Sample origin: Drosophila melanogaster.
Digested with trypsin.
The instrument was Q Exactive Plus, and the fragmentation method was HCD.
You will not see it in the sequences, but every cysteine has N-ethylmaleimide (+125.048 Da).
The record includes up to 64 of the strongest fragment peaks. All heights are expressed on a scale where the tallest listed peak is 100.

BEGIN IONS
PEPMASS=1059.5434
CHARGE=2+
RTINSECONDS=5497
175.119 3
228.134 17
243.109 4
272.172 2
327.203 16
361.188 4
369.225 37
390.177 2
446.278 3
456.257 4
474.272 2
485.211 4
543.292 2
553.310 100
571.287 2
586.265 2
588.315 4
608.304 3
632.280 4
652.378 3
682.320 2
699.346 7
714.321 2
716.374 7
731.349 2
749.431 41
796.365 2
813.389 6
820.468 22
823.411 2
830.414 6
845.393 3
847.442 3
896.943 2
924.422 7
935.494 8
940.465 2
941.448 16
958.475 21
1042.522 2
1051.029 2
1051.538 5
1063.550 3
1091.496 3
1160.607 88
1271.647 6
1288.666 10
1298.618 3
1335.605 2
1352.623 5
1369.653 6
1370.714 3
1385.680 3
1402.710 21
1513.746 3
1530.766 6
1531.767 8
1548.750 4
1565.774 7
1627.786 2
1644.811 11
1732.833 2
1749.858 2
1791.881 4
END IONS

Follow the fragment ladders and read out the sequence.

Precursor neutral mass is 2117.072 Da (m/z 1059.5434, charge state 2+).

Reading from the C-terminal end, the y series starts at water plus a proton (19.018):
y1 175.119: +156.101 = R
y2 272.172: +97.053 = P
y3 369.225: +97.053 = P
y4 456.257: +87.032 = S
y5 553.310: +97.053 = P
y6 652.378: +99.068 = V
y7 749.431: +97.053 = P
y8 820.468: +71.037 = A
y9 935.494: +115.026 = D
y10 1063.550: +128.056 = Q
y11 1160.607: +97.057 = P
y12 1288.666: +128.059 = Q
y13 1402.710: +114.044 = N
y14 1530.766: +128.056 = Q
y15 1644.811: +114.045 = N
y16 1791.881: +147.070 = F
Last y ion to whole peptide (MH+): 326.20 = residues left unassigned

Reading from the N-terminal end, the b series starts at a proton (1.007):
b2 228.134: +227.127 = possibly A + R, or L/I + N, or Q + V
b3 327.203: +99.069 = V
b4 474.272: +147.069 = F
b5 588.315: +114.043 = N
b6 716.374: +128.059 = Q
b7 830.414: +114.040 = N
b8 958.475: +128.061 = Q
b? 1298.618: +340.143 = residues left unassigned
b? 1369.653: +71.035 = A
b? 1565.774: +196.121 = possibly P + V
b? 1749.858: +184.084 = possibly P + S
From the last b ion to the whole peptide (MH+, less water): 350.21 = residues left unassigned

From these steps alone: <gap 227.127>VFNQNQPQDAPVPSPPR.

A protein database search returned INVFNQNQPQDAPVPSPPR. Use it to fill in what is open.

- IN: calculated 227.127, observed 227.127
Whole peptide: calculated 2117.065 Da, measured 2117.072.

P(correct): 99%
Fragment annotation: y1 175.119, b2 228.134, NQ internal 243.109, y2 272.172, b3 327.203, NVF internal 361.188, y3 369.225, FNQ internal 390.177, a4 446.278, y4 456.257, b4 474.272, NQNQ internal 485.211, y5 553.310, b5-NH3 571.287, b5 588.315, PQDAPV internal 608.304, y6 652.378, b6-NH3 699.346, b6 716.374, y7 749.431, b7-NH3 813.389, y8 820.468, b7 830.414, y9 935.494, b8-H2O 940.465, b8-NH3 941.448, b8 958.475, precursor-NH3²⁺ 1051.029, y10 1063.550, y11 1160.607, y12-NH3 1271.647, y12 1288.666, b11 1298.618, b12-NH3 1352.623, b12 1369.653, y13-NH3 1385.680, y13 1402.710, y14-NH3 1513.746, y14 1530.766, y14 isotope 1531.767, b14-NH3 1548.750, b14 1565.774, y15-NH3 1627.786, y15 1644.811, b16-NH3 1732.833, b16 1749.858, y16 1791.881